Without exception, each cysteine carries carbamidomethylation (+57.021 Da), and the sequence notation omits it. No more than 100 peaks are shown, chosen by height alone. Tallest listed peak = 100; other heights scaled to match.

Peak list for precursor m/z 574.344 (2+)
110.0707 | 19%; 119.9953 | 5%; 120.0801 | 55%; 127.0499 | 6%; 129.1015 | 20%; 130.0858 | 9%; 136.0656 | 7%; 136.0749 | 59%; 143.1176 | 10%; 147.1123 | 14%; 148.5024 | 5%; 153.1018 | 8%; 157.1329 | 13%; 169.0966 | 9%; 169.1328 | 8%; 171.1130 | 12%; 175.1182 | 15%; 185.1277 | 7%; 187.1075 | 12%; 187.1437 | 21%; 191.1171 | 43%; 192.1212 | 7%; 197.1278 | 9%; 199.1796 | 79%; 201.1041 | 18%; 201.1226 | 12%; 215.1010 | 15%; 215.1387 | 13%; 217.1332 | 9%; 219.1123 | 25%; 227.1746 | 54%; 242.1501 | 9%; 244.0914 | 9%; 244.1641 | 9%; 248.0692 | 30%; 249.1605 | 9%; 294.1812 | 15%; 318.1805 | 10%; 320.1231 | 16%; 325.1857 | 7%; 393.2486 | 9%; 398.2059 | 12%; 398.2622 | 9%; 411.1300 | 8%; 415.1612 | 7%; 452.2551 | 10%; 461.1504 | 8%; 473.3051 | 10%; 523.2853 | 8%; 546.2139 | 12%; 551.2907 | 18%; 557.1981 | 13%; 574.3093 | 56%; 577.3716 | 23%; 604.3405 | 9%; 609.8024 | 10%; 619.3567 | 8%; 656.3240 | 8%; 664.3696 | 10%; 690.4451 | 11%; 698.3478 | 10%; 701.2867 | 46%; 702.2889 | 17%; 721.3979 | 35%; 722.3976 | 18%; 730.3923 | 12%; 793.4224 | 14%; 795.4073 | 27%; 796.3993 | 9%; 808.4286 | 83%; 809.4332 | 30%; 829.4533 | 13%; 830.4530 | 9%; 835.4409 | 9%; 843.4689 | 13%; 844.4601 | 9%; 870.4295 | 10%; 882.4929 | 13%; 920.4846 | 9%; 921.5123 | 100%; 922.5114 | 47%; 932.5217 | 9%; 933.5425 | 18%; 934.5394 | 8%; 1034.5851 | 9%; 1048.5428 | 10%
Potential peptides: {"ILLSGIYNVR": 0.99}
Modified residues: none
Chemical formula: C53H90N14O14
Theoretical neutral mass: 1146.6761 Da
Explained intensity: 36%
Bonds covered: 6 of 9
Neutral mass: 1146.673 Da
Order not shown by the fragments: Y7-V9
Peak identities: 175.1182 (y1), 551.2907 (y4), 664.3696 (y5), 721.3979 (y6), 808.4286 (y7), 921.5123 (y8), 227.1746 (b2), 452.2551 (y8-H2O²⁺), 199.1796 (a2), 136.0749 (Y immonium), 722.3976 (y6 M+1), 809.4332 (y7 M+1), 922.5114 (y8 M+1)

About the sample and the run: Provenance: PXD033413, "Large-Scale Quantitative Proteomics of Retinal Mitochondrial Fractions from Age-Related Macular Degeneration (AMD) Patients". Origin (species): Homo sapiens. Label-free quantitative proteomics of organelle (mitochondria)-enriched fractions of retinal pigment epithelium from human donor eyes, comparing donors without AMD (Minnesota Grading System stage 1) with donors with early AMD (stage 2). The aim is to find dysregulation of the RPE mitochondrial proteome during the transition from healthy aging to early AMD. Sample details: material: retinal pigment epithelium, organelle-enriched fraction; clinical group: early AMD (Minnesota Grading System stage 2). The digesting enzyme was trypsin. MS used: Orbitrap Fusion Lumos.